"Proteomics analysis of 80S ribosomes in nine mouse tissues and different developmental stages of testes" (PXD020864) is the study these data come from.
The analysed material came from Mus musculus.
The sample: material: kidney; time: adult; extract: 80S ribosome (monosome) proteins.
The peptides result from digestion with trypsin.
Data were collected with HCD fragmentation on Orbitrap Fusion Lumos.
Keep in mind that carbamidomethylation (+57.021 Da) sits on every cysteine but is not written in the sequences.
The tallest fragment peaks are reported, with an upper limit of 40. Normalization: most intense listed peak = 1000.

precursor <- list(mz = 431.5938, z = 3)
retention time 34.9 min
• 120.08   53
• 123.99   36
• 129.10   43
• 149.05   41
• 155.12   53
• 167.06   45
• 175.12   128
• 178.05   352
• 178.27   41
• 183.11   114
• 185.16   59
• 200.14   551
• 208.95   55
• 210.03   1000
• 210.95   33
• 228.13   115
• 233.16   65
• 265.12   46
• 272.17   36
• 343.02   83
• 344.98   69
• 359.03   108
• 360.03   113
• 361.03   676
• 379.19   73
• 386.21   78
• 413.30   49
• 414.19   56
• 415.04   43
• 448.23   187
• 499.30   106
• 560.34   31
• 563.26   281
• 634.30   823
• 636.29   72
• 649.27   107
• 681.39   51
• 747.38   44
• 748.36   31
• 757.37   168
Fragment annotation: 175.12 -> y1, 499.30 -> y5, 386.21 -> y4, 681.39 -> b6
Suggested sequence: VPKENILLGPGR
Match probability: 0.45
Alternatives: VPKENIILGPGR, 0.45
Observed mass: 1291.760 Da